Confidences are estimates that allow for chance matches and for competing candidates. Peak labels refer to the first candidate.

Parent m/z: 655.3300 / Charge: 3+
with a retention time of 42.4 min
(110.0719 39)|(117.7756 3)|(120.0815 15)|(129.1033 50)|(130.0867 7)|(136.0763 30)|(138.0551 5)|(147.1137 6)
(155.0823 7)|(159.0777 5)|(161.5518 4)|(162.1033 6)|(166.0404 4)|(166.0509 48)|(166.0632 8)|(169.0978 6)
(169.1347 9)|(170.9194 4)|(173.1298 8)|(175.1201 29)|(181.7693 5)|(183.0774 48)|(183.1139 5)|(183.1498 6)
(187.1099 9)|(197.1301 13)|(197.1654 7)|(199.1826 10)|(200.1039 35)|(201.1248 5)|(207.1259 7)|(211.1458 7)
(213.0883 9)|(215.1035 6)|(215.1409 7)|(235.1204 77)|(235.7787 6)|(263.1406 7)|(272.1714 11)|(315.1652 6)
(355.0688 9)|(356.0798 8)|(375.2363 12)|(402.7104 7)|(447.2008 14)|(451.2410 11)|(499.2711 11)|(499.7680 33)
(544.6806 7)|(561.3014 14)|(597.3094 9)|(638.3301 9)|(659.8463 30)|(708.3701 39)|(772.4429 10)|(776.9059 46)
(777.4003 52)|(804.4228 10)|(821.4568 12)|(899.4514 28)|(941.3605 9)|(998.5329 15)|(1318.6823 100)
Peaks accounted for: 175.1201 y1 | 375.2363 y3 | 561.3014 y5 | 708.3701 y6 | 821.4568 y7 | 1318.6823 y12 | 659.8463 y12++ | 776.9059 y14++ | 804.4228 y7-NH3 | 110.0719 Imm-H | 120.0815 Imm-F
Putative peptide: QPWPHPGQSQLFADLSR
ID confidence: 90%
Modifications: none
Molecular formula: C89H130N26O25
Calculated monoisotopic mass: 1962.9700 Da
Precursor error: -1.0 ppm
Protein match: Amine oxidase [copper-containing] 2 (AOC2, O75106)
Protein positions: 45-61
Precursor neutral mass: 1962.968 Da
Stretches of unproven order: Q1-W3, P4-H5, P6-Q10, A13-D14, L15-S16

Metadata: Sample organism: Homo sapiens. The fragmentation method was HCD.